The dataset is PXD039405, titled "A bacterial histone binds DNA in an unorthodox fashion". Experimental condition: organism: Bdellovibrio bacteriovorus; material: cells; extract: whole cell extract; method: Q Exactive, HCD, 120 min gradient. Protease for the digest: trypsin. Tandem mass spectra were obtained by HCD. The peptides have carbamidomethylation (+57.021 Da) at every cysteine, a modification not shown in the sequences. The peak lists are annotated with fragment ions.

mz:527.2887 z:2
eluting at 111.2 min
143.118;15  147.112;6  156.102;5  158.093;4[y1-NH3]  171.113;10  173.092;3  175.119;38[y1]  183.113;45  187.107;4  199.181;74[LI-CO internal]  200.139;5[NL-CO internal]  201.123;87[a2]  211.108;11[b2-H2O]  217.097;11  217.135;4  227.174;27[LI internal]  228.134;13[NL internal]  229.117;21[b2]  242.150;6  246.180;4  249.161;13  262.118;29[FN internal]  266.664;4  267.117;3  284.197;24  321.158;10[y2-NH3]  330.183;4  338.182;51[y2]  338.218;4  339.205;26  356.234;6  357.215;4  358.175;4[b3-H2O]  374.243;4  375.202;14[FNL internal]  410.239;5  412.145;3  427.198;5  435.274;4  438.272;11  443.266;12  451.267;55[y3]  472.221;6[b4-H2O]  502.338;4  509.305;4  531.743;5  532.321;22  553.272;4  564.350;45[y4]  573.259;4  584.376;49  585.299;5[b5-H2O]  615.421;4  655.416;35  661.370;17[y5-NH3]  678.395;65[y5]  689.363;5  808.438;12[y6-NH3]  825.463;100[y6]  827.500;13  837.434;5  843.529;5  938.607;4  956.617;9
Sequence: EVFNLIYR - 0.99
PTMs: none; Chemical formula: C50H76N12O13; Explained intensity: 62%; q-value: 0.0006; Order taken from the database: E1-V2